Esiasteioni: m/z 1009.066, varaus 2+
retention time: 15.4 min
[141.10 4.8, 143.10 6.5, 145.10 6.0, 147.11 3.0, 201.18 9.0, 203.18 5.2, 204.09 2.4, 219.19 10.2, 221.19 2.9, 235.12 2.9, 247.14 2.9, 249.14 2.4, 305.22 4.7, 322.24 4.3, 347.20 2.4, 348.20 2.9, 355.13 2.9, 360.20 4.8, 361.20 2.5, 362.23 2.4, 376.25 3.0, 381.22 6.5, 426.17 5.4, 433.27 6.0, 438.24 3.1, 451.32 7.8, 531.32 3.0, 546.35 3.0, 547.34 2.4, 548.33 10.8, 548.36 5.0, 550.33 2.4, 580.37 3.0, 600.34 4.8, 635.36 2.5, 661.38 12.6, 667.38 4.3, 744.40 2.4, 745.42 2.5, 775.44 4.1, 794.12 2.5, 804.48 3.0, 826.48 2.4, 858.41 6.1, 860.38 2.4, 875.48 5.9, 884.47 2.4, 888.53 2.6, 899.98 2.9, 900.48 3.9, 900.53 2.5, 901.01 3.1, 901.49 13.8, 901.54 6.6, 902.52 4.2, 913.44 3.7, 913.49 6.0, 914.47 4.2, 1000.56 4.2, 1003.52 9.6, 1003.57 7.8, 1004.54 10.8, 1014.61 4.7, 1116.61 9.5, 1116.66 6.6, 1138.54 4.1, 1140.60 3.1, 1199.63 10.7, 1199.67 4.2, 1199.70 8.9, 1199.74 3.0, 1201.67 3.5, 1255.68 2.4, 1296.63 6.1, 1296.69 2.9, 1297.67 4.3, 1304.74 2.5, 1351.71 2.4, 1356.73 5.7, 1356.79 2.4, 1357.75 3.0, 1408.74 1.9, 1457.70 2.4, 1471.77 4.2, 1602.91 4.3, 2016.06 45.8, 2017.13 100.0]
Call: (+304.21)-GALDGGLDIPHSEK(+304.21), 99%
Modifications: an iTRAQ 8-plex tag on the N-terminus and an iTRAQ 8-plex tag on K14 | Share of listed intensity explained: 18% | Bonds covered: 11 of 13 | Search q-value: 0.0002 | Precursor neutral mass: 2016.117 Da | Order taken from the database: P10-H11
Peaks accounted for: 362.23: b1; 433.27: b2; 451.32: y1; 546.35: b3; 580.37: y2; 661.38: b4; 667.38: y3; 775.44: b6; 884.47: y5-NH3; 888.53: b7; 901.49: y5; 1000.56: precursor-NH3^2; 1003.52: b8; 1116.61: b9; 1356.73: y10; 1471.77: y11

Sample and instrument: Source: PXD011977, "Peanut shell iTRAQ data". Sample source (organism): Arachis hypogaea. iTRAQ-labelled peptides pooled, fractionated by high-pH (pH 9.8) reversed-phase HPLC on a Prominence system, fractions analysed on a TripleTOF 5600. Sample details: run type: fraction series; material: shell; extract: high-pH reversed-phase peptide fraction; itraq channels: mixed treatment conditions. enzyme=trypsin. Mass spectrometer: TripleTOF 5600.